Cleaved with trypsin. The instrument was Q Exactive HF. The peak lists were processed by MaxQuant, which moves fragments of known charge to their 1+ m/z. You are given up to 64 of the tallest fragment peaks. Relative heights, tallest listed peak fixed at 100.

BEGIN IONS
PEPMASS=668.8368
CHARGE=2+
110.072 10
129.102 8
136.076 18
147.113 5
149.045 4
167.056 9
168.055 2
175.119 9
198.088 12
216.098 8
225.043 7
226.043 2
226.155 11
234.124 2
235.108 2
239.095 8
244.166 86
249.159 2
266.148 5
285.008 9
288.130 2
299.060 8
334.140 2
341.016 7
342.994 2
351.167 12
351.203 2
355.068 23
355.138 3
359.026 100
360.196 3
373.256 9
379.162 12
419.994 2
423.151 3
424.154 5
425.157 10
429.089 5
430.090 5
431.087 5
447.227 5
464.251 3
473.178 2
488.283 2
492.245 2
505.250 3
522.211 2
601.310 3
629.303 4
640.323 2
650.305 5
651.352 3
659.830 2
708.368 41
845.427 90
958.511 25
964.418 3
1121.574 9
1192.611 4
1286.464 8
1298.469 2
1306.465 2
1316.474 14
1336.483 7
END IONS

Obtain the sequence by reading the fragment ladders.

From precursor m/z 668.8368 and charge 2+, the neutral mass comes to 1335.659 Da.

y ladder (C-terminus first), start = water + proton (19.018):
y1 175.119: +156.101 = R
y3 373.256: +198.137 = a gap consistent with V + V
y4 488.283: +115.027 = D
y5 651.352: +163.069 = Y
y6 708.368: +57.016 = G
y7 845.427: +137.059 = H
y8 958.511: +113.084 = L/I
y9 1121.574: +163.063 = Y
y10 1192.611: +71.037 = A
What remains between the final y ion and the whole peptide (MH+)? 144.06 = a gap that could be G + S

b series, read from the N-terminus, beginning at a proton (1.007):
b? 216.098: +215.091 = a gap that could be N + T, or Q + S
b? 379.162: +163.064 = Y
b? 492.245: +113.083 = L/I
b? 629.303: +137.058 = H
b? 964.418: +335.115 = an unread stretch
From the final b ion to the whole peptide (MH+ minus water): 354.24 = an unread stretch

Sequence with mass gaps: (144.06 Da)AYLHGYD(198.137 Da)R. I and L are not distinguished.

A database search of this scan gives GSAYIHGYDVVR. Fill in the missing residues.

144.06 Da is GS, whose residues add up to 144.053.
198.137 Da is VV, whose residues add up to 198.137.
Whole peptide: calculated 1335.657 Da, measured 1335.659.

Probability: 0.99
Fragment annotation: 175.119 y1, 373.256 y3, 488.283 y4, 651.352 y5, 708.368 y6, 845.427 y7, 958.511 y8, 1121.574 y9, 1192.611 y10, 640.323 y11(2+), 216.098 b3, 379.162 b4, 492.245 b5, 629.303 b6, 964.418 b9, 198.088 b3-H2O, 351.167 a4, 464.251 a5, 601.310 a6, 659.830 parent-H2O(2+), 473.178 internal HGYD, 110.072 immonium H, 136.076 immonium Y